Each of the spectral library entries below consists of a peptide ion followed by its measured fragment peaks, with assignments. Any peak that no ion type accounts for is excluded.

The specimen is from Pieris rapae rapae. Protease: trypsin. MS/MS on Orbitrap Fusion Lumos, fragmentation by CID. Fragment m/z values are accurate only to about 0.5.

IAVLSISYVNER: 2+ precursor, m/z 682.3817
[284.11]=123(b3) [397.27]=114(b4) [418.14]=328(y3) [466.23]=353(b5-H2O) [484.27]=254(b5)
[517.21]=154(y4) [579.26]=548(b6-H2O) [590.41]=356(y10++) [597.27]=166(b6) [625.91]=116(y11++)
[673.37]=804(parent-H2O++) [767.31]=999(y6) [768.26]=301(y6 isotope) [880.45]=417(y7) [881.38]=274(y7 isotope)
[928.37]=72(b9-H2O) [967.39]=511(y8) [968.29]=256(y8 isotope) [1179.52]=75(y10)
P(correct): 99%